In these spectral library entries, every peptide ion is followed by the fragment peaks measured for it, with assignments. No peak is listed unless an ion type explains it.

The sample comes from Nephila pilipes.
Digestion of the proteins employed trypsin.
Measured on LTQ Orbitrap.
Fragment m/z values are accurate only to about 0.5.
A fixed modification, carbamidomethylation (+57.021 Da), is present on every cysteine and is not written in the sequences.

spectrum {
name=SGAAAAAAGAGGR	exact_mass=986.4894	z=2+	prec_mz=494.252
Mass;RA [%];ion
216.0;5;b3
232.2;10;y2
269.1;3;b4-H2O
289.1;24;y3
340.2;13;b5-H2O
358.1;21;b5
360.2;24;y4
411.3;20;b6-H2O
417.2;100;y5
429.3;20;b6
471.2;3;y6-NH3
482.3;22;b7-H2O
485.4;14;prec-H2O++
488.3;39;y6
553.3;29;b8-H2O
559.3;49;y7
560.5;2;y7 iso1
571.2;73;b8
610.4;9;b9-H2O
628.4;13;b9
630.3;47;y8
681.4;5;b10-H2O
699.3;24;b10
701.4;26;y9
738.3;4;b11-H2O
756.3;11;b11
772.5;6;y10
813.3;4;b12
}
Probability: 99%